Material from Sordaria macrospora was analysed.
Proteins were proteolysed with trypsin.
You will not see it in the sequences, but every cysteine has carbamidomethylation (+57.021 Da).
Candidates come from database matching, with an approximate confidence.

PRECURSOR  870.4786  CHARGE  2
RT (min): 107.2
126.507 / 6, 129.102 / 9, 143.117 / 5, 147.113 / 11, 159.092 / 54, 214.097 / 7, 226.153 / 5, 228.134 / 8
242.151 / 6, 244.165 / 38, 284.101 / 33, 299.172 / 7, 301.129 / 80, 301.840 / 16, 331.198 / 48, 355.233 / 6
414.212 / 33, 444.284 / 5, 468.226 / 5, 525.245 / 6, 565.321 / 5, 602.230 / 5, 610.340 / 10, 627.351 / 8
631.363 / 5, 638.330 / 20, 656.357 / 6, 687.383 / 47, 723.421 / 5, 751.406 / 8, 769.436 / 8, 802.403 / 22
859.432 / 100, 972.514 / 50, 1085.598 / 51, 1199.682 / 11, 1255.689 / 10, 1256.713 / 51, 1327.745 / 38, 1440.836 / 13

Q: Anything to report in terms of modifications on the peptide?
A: Affirmative: deamidation on N10.

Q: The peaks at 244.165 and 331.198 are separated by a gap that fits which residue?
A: Observed difference: 87.033. Matching residue: serine (S). Residue mass: 87.032.

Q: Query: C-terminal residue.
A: K, lysine.

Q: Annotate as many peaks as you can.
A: [(147.11, "y1 +K"), (244.17, "y2 +P"), (331.20, "y3 +S"), (444.28, "y4 +I"), (687.38, "y6 +GW"), (802.40, "y7 +N(deam)"), (859.43, "y8 +G"), (972.51, "y9 +I"), (1085.60, "y10 +L"), (301.13, "b2 +WN"), (414.21, "b3 +L"), (129.10, "y1-H2O"), (226.15, "y2-H2O"), (284.10, "b2-NH3"), (468.23, "b4-NH3"), (525.25, "b5-NH3"), (638.33, "b6-NH3"), (751.41, "b7-NH3"), (228.13, "int. NL"), (242.15, "int. LAG"), (299.17, "int. NLA"), (355.23, "int. LAGL"), (159.09, "Imm-W")]

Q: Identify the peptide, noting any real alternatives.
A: WNLAGLLIGN(deam)GWISPK
Est. probability: 99%

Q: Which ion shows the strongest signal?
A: Identity of m/z 859.432: y8 - the last 8 residues (GNGWISPK), charge 1+.

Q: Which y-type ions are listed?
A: y1, y2, y3, y4, y6, y7, y8, y9 and y10.

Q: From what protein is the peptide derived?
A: Carboxypeptidase (SMACR_05571, A0A8S8ZGL5), residues 214 to 229; number of other genes with the same peptide: 1.

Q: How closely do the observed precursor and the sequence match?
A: The expected m/z is 870.4776, making the error +1.2 ppm.